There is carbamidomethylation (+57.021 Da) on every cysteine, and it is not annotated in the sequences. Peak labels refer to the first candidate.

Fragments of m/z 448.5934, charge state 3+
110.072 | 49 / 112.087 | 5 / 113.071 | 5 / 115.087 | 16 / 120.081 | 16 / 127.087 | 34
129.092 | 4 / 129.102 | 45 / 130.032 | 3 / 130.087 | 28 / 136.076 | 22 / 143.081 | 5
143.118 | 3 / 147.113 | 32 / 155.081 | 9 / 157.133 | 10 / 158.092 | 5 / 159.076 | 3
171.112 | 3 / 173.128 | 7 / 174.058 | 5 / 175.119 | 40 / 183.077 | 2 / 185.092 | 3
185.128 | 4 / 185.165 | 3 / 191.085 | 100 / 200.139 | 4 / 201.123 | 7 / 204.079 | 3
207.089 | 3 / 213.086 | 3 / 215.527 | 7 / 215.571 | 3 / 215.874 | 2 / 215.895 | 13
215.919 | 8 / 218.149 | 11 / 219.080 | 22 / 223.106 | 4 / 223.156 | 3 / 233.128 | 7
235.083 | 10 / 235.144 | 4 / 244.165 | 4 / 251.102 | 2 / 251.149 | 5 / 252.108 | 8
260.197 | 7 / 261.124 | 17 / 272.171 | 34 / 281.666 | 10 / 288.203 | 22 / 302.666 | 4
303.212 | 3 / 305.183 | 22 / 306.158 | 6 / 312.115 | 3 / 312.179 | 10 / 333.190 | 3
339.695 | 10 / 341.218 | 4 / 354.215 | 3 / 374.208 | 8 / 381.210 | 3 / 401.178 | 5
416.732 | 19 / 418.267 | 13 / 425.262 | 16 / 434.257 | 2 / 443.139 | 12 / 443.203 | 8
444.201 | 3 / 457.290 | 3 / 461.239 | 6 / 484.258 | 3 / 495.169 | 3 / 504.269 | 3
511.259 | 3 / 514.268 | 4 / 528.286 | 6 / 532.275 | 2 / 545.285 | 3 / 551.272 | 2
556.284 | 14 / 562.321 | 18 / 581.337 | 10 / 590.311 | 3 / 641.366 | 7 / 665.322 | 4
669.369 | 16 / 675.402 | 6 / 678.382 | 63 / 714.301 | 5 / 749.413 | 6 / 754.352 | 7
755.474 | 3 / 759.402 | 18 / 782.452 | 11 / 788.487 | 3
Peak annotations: y1 at 175.119, y2 at 312.179, y3 at 425.262, y4 at 562.321, y4++ at 281.666, y5 at 675.402, y6 at 788.487, b4 at 443.203, b5 at 556.284, b6 at 669.369, b7 at 782.452, y1-NH3 at 158.092, a5 at 528.286, imm(H) at 110.072, imm(R-NH3) at 112.087
Peptide call: RDNGLLLHIHR
Confidence in the match: 99%
Modified residues: none; Formula: C58H98N22O15; Calculated mass: 1342.7582 Da; Explained intensity: 20%; Backbone bonds with an ion: 7 of 10

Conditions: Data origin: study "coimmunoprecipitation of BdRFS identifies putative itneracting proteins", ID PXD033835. Organism(s): Brachypodium distachyon. The sample: material: leaf; health: healthy; extract: co-immunoprecipitation eluate, in-gel trypsin digest. The protein sample was treated with trypsin for digestion. Recorded with HCD fragmentation (instrument: Q Exactive HF).